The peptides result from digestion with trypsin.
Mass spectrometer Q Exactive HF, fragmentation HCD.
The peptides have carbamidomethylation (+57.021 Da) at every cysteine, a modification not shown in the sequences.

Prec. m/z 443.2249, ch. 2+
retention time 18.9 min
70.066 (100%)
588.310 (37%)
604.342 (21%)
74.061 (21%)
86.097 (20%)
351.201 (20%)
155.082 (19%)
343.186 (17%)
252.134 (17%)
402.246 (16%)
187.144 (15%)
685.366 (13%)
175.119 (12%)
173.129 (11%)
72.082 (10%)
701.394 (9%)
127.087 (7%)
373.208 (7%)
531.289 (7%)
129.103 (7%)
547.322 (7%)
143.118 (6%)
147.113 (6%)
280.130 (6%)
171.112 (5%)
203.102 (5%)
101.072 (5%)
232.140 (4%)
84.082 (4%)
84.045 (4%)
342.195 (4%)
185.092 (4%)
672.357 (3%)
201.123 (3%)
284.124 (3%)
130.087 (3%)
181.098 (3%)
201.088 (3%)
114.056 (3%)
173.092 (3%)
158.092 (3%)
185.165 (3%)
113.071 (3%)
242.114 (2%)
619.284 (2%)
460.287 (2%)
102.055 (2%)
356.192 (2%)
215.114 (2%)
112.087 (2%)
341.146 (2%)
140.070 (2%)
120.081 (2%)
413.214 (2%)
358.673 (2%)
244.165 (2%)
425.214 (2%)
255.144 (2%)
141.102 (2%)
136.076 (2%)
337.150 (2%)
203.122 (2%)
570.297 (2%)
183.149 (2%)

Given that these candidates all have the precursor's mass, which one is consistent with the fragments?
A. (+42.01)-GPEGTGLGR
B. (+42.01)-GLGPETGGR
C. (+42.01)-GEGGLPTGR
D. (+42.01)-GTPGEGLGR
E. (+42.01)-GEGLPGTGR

Option D. Count the b and y ions that match: 3 for A, 2 for B, 2 for C, 8 for D and 2 for E.

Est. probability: 0.99
Explained peaks: 175.119 y1 | 232.140 y2 | 402.246 y4 | 531.289 y5 | 588.310 y6 | 685.366 y7 | 343.186 y7++ | 201.088 b2 | 158.092 y1-NH3 | 215.114 y2-NH3 | 570.297 y6-H2O | 280.130 b3-H2O | 337.150 b4-H2O | 173.092 a2 | 127.087 PG-CO internal | 143.118 GL-CO internal | 155.082 PG internal | 171.112 GL internal | 284.124 PGE internal | 341.146 PGEG internal | 70.066 imm. P | 74.061 imm. T | 84.045 imm. E-H2O | 86.097 imm. L/I | 102.055 imm. E | 112.087 imm. R-NH3